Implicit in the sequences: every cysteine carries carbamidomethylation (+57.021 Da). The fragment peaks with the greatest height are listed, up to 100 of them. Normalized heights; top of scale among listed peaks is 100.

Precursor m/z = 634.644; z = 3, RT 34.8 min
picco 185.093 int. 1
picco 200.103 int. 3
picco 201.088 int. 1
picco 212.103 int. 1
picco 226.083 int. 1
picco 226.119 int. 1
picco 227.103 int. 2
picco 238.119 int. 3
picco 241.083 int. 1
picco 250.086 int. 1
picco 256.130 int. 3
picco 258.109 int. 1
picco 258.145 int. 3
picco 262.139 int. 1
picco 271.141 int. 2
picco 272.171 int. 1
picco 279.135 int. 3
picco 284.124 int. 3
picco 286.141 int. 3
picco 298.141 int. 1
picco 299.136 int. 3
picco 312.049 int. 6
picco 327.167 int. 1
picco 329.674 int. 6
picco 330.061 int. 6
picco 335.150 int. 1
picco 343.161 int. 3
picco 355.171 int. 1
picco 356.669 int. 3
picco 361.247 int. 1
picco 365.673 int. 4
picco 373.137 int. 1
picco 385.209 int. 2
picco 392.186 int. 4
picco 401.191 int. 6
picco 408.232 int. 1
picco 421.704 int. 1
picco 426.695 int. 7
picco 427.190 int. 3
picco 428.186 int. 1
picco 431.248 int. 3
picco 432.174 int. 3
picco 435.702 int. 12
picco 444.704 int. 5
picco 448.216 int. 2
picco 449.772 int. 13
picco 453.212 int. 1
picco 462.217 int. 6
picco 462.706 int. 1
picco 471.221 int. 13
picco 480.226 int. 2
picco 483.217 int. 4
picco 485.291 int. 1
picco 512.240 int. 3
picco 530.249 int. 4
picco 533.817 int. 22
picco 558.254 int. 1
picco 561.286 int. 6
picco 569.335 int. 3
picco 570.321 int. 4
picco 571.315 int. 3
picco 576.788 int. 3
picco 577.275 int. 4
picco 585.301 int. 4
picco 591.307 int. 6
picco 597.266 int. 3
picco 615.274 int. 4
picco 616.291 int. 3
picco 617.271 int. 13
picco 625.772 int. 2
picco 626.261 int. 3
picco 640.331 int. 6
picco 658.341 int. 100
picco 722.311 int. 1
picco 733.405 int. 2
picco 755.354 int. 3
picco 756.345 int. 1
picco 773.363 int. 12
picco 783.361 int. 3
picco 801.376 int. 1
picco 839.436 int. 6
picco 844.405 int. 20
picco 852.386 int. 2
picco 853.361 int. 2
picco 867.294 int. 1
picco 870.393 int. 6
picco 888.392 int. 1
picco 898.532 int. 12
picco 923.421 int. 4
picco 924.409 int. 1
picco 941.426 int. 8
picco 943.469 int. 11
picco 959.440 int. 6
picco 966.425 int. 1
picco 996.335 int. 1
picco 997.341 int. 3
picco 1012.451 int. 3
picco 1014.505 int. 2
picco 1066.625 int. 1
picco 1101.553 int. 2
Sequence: QATSTSGPASAVADPPSTEK (90%)
Share of listed intensity explained: 49% | Bond coverage: 8 of 19 | Measured neutral mass: 1900.910 Da
Fragment matches: y5 561.286, y6 658.341, y6^2 329.674, y7 773.363, y8 844.405, y9 943.469, y10 1014.505, y11 1101.553, b2 200.103, b9 801.376, b10 888.392, b11 959.440, y2-H2O 258.145, y6-H2O 640.331, y7-H2O 755.354, y7-NH3 756.345, b3-NH3 284.124, b5-H2O 471.221, b6-H2O 558.254, b7-H2O 615.274, b9-H2O 783.361, b10-H2O 870.393, b11-H2O 941.426, int PS 185.093, int GPA 226.119, int PAS-H2O 238.119, int PAS 256.130, int VAD 286.141, int PASA 327.167, int TSGP 343.161

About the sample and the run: The biological source of the sample is Homo sapiens. Digestion was done with trypsin. Precursor fragmentation: HCD.